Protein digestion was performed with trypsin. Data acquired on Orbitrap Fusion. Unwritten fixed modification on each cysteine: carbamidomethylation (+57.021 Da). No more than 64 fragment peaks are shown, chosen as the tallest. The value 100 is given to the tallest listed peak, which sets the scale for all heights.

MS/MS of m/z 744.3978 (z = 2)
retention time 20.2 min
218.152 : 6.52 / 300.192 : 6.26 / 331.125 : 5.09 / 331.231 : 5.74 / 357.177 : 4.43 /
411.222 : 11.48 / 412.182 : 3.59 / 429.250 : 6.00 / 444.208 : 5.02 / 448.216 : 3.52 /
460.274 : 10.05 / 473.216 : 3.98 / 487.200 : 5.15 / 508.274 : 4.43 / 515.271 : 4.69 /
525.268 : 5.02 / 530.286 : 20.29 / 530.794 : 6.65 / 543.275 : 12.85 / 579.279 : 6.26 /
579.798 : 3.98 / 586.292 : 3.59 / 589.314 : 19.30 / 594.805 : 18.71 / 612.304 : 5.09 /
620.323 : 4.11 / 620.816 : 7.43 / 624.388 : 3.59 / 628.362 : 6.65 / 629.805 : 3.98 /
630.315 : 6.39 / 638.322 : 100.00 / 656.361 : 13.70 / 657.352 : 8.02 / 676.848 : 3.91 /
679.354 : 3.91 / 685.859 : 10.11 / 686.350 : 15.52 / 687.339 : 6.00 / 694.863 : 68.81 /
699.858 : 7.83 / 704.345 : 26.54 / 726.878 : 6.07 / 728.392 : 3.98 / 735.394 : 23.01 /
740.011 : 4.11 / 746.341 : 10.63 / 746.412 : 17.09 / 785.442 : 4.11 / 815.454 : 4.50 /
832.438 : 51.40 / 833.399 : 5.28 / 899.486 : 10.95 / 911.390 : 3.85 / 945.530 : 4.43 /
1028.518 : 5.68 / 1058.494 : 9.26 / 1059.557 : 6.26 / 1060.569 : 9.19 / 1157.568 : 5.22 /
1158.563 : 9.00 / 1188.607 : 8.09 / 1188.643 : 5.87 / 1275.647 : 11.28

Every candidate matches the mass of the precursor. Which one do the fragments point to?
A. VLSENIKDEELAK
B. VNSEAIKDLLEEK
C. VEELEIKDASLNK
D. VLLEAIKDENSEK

A fits best.

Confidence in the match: firm, 99%
Labelled peaks: [(638.322, "y11(2+)"), (694.863, "y12(2+)"), (832.438, "y7"), (704.345, "y6"), (735.394, "precursor-H2O(2+)"), (530.286, "y9(2+)"), (589.314, "y5"), (594.805, "y10(2+)"), (686.350, "y12-NH3(2+)"), (656.361, "b6"), (543.275, "b5"), (411.222, "b4-H2O"), (1275.647, "y11"), (899.486, "b8"), (685.859, "y12-H2O(2+)"), (460.274, "y4"), (1188.607, "y10"), (628.362, "a6"), (218.152, "y2"), (300.192, "b3"), (579.279, "b10(2+)"), (1059.557, "y9"), (331.231, "y3"), (1028.518, "b9"), (1157.568, "b10"), (487.200, "internal-DEEL"), (331.125, "internal-SEN"), (444.208, "internal-LSEN"), (525.268, "b5-H2O"), (357.177, "internal-ENI"), (945.530, "y8"), (629.805, "y11-NH3(2+)"), (586.292, "y10-NH3(2+)")]